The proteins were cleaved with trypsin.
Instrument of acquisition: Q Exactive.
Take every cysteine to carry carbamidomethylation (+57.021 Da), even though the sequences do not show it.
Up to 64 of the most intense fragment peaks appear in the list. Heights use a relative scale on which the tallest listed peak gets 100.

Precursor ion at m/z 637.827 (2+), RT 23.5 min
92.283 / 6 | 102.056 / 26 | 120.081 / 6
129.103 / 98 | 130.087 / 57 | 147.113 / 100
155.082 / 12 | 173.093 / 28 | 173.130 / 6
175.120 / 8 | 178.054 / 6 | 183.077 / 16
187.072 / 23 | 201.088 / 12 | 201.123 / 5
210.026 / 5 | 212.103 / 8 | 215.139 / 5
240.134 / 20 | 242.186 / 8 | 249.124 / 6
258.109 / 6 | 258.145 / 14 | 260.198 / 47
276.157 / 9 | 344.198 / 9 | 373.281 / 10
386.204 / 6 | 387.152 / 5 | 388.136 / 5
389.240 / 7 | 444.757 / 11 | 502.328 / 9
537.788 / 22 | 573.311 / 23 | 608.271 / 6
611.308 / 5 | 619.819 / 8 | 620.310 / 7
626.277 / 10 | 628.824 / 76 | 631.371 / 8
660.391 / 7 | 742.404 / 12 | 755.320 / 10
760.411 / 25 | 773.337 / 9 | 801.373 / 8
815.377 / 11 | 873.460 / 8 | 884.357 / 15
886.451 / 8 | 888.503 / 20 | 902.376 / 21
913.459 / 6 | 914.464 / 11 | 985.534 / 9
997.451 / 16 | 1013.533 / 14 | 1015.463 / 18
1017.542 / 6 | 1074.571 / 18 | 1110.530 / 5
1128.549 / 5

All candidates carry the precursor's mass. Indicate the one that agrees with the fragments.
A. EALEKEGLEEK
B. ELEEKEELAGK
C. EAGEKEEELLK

Result: C, EAGEKEEELLK. Matched fragment ions of the b and y series: 7 for A, 3 for B and 19 for C.

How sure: 0.99
Peaks accounted for:
- a1, 102.056
- y1-18, 129.103
- y1-17, 130.087
- y1, 147.113
- a2, 173.093
- b2-18, 183.077
- internal GE, 187.072
- b2, 201.088
- internal EK-18, 240.134
- y2-18, 242.186
- b5-18(2+), 249.124
- b3, 258.109
- internal EK, 258.145
- y2, 260.198
- y3, 373.281
- internal AGEK, 386.204
- b4, 387.152
- internal EEE, 388.136
- y7(2+), 444.757
- y4, 502.328
- y9(2+), 537.788
- y10(2+), 573.311
- b6-18, 626.277
- parent-18(2+), 628.824
- y5, 631.371
- y6-18, 742.404
- b7-18, 755.320
- y6, 760.411
- b7, 773.337
- b8-18, 884.357
- y7, 888.503
- b8, 902.376
- b9-18, 997.451
- b9, 1015.463
- y8, 1017.542
- y9, 1074.571
- b10-18, 1110.530
- b10, 1128.549